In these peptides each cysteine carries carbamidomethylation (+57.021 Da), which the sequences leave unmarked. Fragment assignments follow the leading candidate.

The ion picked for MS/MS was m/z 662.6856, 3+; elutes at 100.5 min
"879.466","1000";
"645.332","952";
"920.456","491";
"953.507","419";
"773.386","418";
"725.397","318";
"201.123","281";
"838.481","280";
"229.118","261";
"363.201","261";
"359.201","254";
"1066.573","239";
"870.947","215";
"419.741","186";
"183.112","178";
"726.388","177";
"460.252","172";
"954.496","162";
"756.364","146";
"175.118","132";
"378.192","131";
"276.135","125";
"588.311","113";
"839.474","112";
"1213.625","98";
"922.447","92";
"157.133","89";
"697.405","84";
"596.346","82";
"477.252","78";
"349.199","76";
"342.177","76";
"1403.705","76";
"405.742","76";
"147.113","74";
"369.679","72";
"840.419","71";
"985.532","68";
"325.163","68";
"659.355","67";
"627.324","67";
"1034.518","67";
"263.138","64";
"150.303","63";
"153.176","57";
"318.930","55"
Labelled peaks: 175.118 is y1, 201.123 is a2, 229.118 is b2, 276.135 is internal FQ, 342.177 is y3-NH3, 359.201 is y3, 378.192 is y7-H2O²⁺, 460.252 is y4, 477.252 is b8²⁺, 588.311 is y5, 596.346 is internal PTRIQ, 627.324 is y6-H2O, 645.332 is y6, 725.397 is internal PTRIQE, 756.364 is y7-NH3, 773.386 is y7, 870.947 is y15-NH3²⁺, 879.466 is y15²⁺, 920.456 is y8, 953.507 is b8, 1066.573 is b9, 1403.705 is y12
Best match: LDPTRIQEIFQGQTPSR
Match confidence: 0.99
Other possibilities: none in contention
Molecular formula: C86H140N26O28 | Theoretical neutral mass: 1985.0330 Da | Error: +1.0 ppm | Share of listed intensity explained: 70% | Source protein: CotJC protein (BATR1942_10415, A0ABM5LYM1) | Location: 234-250 | Organism: Bacillus atrophaeus | Order taken from the database: L1-D2, P3-R5, I6-E8, P15-S16

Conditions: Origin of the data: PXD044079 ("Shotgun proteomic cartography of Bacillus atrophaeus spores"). The analysed material came from Bacillus atrophaeus ATCC 9372. The sample: strain: ATCC 9372; material: spores; extract: SDS-PAGE single band, trypsin digest. The protease here was trypsin. These spectra were measured on Q Exactive HF.